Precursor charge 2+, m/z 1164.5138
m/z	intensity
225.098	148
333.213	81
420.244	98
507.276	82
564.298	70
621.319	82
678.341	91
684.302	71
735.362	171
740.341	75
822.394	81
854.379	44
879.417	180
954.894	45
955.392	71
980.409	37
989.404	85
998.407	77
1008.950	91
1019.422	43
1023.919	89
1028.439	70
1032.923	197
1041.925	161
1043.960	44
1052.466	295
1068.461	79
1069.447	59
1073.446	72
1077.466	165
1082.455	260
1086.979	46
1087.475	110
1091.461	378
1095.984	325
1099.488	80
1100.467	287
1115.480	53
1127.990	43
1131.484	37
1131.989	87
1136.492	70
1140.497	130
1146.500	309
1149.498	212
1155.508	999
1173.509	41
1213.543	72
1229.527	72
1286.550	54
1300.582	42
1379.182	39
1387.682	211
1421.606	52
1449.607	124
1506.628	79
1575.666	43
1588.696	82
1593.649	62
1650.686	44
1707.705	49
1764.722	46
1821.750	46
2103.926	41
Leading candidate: HSSGGGSR(me)GGSSSGGGYGSGGGGSSSVK (prob. 0.80)
Fragment annotation: 1155.508 is parent-H2O++; 1091.461 is b27++; 1095.984 is y27++; 1052.466 is y26++; 1032.923 is b26-H2O++; 879.417 is y11+; 735.362 is y9+; 1041.925 is b26++; 225.098 is b2+; 1449.607 is b17+; 1087.475 is y27-NH3++; 420.244 is y4+; 1008.950 is y25++; 678.341 is y8+; 989.404 is b25-H2O++; 507.276 is y5+; 621.319 is y7+; 822.394 is y10+; 333.213 is y3+; 1506.628 is b18+; 998.407 is b25++; 740.341 is b8+; 1229.527 is b15+; 1213.543 is y15+; 955.392 is b24++ isotope; 564.298 is y6+; 1593.649 is b19+; 1286.550 is b16+; 1115.480 is b13+; 1421.606 is a17+; 1707.705 is b21+; 1086.979 is y27-H2O++; 1821.750 is b23+; 1764.722 is b22+; 954.894 is b24++; 854.379 is b10+; 1650.686 is b20+; 1043.960 is y26-NH3++; 1300.582 is y16+; 2103.926 is y26+

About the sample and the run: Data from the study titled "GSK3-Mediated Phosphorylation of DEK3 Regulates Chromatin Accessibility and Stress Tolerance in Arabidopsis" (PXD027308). Species sampled: Arabidopsis thaliana. Recorded for this sample: material: seedling nuclei; time: 10 days old; treatment: GFP immunoprecipitation; extract: anti-GFP pull-down of cross-linked nuclear extract. The protein sample was treated with trypsin for digestion. Measured on Q Exactive (HCD).